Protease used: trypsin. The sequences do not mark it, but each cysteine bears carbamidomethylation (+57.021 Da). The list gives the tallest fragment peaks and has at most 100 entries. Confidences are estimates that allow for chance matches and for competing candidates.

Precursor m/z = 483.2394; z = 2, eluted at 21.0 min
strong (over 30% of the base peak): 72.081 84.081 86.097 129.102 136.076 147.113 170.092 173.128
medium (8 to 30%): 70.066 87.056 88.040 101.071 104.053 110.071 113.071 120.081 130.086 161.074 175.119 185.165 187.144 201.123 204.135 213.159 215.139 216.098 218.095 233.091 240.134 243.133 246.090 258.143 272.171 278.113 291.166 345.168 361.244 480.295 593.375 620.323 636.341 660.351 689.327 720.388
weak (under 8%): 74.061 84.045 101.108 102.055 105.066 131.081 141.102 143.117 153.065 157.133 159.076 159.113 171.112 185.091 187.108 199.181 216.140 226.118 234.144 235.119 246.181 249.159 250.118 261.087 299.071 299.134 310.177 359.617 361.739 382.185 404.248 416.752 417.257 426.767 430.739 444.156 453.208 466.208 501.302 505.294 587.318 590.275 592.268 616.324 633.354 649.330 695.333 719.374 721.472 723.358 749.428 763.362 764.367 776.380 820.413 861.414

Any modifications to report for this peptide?
None to report.

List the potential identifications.
NMSQTISGK
Est. probability: 99%
Not ruled out: -

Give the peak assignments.
74.061: T immonium; 84.045: Q-NH3 immonium; 84.081: K-NH3 immonium; 86.097: L/I immonium; 87.056: a_1; 101.071: Q immonium; 101.108: K immonium; 104.053: M immonium; 129.102: y_1-H2O; 130.086: y_1-NH3; 147.113: y_1; 187.108: y_2-NH3; 204.135: y_2; 218.095: a_2; 240.134: int ISG-H2O; 246.090: b_2; 258.143: int ISG; 291.166: y_3; 404.248: y_4; 444.156: b_4-NH3; 505.294: y_5; 616.324: y_6-NH3; 633.354: y_6; 720.388: y_7

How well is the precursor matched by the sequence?
Since the calculated m/z is 483.2397, the error works out to -0.6 ppm.

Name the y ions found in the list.
y1, y2, y3, y4, y5, y6 and y7.

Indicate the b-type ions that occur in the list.
b2.

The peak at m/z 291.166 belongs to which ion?
For m/z 291.166, the assignment is y_3: the last 3 residues (SGK), charge 1+.